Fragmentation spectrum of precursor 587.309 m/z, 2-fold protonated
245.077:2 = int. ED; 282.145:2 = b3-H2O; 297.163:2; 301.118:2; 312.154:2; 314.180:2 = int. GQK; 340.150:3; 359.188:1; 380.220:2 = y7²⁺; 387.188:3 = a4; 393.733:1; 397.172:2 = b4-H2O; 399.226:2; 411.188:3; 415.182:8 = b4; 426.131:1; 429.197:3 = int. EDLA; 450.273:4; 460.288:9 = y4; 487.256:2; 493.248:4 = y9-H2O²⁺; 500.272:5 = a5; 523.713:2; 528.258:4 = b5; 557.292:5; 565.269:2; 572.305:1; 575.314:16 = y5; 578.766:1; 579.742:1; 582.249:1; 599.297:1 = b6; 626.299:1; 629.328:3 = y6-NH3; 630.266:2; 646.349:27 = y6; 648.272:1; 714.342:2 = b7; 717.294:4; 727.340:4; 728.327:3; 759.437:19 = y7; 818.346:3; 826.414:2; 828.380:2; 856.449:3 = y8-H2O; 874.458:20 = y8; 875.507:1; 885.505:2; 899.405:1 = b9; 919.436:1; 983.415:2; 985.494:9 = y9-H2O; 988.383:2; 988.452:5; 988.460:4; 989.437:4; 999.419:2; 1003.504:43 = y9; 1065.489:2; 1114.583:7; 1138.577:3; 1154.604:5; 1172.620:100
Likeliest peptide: GIEDLADGQKK
Estimated probability: 99%
Bond coverage: 7 of 10 | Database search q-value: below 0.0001 | Observed mass: 1172.603 Da

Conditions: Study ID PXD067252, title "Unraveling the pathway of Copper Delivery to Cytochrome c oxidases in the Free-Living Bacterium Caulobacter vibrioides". Source organism: Caulobacter vibrioides NA1000. Sample details: strain: NA1000; material: whole cells. Digestion: trypsin. MS used: timsTOF Pro.